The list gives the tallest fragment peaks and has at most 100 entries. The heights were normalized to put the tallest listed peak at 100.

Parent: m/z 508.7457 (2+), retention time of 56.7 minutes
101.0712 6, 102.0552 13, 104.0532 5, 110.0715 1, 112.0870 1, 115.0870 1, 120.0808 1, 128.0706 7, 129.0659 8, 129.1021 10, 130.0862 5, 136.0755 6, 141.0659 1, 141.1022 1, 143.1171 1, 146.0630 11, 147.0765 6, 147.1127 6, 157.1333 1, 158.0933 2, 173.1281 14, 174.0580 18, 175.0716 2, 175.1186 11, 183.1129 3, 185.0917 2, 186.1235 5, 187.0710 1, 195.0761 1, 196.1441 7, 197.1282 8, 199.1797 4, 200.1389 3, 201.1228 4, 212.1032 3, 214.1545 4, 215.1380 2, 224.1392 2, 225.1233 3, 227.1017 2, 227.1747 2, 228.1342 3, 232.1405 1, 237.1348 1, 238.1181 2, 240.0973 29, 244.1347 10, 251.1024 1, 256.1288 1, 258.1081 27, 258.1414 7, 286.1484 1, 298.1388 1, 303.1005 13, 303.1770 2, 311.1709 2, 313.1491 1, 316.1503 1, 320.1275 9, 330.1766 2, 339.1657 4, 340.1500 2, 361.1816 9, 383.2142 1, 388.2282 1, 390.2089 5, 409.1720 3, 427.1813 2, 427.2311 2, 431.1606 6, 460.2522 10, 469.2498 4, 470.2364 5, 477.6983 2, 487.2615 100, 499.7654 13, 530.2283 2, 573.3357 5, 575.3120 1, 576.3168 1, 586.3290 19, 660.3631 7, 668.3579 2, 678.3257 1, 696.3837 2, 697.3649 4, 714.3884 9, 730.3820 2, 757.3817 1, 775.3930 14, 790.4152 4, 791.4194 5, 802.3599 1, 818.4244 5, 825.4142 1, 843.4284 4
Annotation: 175.1186 is y1, 232.1405 is y2, 303.1770 is y3, 390.2089 is y4, 487.2615 is y5, 244.1347 is y5^2+, 586.3290 is y6, 714.3884 is y7, 843.4284 is y8, 174.0580 is b1, 303.1005 is b2, 431.1606 is b3, 530.2283 is b4, 158.0933 is y1-NH3, 286.1484 is y3-NH3, 469.2498 is y5-H2O, 470.2364 is y5-NH3, 696.3837 is y7-H2O, 697.3649 is y7-NH3, 825.4142 is y8-H2O, 146.0630 is a1, 129.0659 is internal-AG, 185.0917 is internal-PS, 197.1282 is internal-VP, 200.1389 is internal-QV-CO, 228.1342 is internal-QV, 238.1181 is internal-PSA-H2O, 240.0973 is internal-EQ-H2O, 256.1288 is internal-PSA, 258.1081 is internal-EQ, 313.1491 is internal-PSAG, 101.0712 is imm Q, 102.0552 is imm E, 104.0532 is imm M, 112.0870 is imm R-NH3
Candidate sequences: {"[+42.0106]-MEQVPSAGR": "99%"}
PTMs: acetylation on the N-terminus
Theoretical neutral mass: 1015.4757 Da
Precursor error: +1.1 ppm
Cleavages seen: 8 of 8
Order not fixed by the main ion series: none

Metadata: In terms of species, the sample is from Homo sapiens. Recorded for this sample: material: ejaculated spermatozoa. The peptides come from proteins digested with trypsin. Ion dissociation was performed by HCD.